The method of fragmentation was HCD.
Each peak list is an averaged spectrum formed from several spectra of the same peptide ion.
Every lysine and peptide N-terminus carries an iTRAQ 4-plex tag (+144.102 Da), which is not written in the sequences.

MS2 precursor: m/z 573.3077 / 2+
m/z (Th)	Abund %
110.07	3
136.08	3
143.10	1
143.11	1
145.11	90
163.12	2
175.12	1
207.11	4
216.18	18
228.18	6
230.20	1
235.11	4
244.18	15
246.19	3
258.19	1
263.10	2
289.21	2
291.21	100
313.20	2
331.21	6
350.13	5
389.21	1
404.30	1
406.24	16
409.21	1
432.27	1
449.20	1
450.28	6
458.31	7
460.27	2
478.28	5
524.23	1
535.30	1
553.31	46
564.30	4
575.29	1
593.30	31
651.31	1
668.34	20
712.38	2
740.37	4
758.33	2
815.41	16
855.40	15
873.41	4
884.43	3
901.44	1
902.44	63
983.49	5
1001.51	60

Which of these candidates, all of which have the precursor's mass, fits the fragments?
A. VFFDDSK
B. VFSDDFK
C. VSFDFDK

Result: C, VSFDFDK. A count of matched b and y ions gives 4 for A, 8 for B and 12 for C.

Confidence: 0.99
Explained peaks: 291.21 -> y1; 145.11 -> whole tag; 902.44 -> y6; 553.31 -> y3; 593.30 -> b4; 668.34 -> y4; 216.18 -> a1; 406.24 -> y2; 815.41 -> y5; 855.40 -> b6; 244.18 -> b1; 450.28 -> a3; 331.21 -> b2; 350.13 -> int. SFD; 478.28 -> b3; 564.30 -> prec-18(2+); 207.11 -> int. SF-28; 235.11 -> int. SF; 740.37 -> b5; 884.43 -> y6-18; 263.10 -> int. FD; 712.38 -> a5; 460.27 -> b3-18; 313.20 -> b2-18; 535.30 -> y3-18; 389.21 -> y2-17; 651.31 -> y4-17; 575.29 -> b4-18